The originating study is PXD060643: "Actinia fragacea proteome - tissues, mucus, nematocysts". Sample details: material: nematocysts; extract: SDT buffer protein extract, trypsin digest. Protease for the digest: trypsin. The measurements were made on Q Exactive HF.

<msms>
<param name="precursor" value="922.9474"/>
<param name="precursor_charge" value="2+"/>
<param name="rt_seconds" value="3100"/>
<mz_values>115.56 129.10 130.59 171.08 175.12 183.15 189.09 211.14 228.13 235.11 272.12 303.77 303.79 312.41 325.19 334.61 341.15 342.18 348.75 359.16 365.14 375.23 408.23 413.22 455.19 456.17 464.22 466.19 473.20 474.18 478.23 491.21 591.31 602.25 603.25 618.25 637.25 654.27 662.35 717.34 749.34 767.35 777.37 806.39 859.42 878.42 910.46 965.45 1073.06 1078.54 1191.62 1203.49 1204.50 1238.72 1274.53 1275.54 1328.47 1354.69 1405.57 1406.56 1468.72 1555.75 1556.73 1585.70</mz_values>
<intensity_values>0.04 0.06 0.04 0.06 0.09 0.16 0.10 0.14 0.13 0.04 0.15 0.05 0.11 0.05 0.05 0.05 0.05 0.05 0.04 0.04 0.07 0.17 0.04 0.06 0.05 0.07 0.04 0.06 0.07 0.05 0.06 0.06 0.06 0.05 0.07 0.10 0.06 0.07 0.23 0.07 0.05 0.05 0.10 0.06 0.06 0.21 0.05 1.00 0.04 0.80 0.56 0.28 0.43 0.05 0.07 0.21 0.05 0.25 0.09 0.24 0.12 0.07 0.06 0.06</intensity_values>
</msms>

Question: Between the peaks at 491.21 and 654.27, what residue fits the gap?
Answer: The interval measures 163.06 and matches tyrosine (Y), residue mass 163.06.

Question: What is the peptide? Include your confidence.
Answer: STTSNYLISTDATDLSR
Reliability: 0.99

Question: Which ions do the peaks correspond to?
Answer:
b2-H2O+	171.08
y1+	175.12
b2+	189.09
b3-H2O+	272.12
b4-H2O+	359.16
internal-SNY	365.14
y3+	375.23
internal-TSNY	466.19
b5-H2O+	473.20
b5-NH3+	474.18
internal-SNYL	478.23
b5+	491.21
y5+	591.31
b6-NH3+	637.25
b6+	654.27
y6+	662.35
b7-H2O+	749.34
b7+	767.35
y7+	777.37
y8+	878.42
y9+	965.45
y10+	1078.54
y11+	1191.62
y12+	1354.69
y13+	1468.72
y14+	1555.75

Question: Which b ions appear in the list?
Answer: b2, b5, b6 and b7.

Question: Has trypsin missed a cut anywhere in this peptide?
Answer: Missed cleavages: none.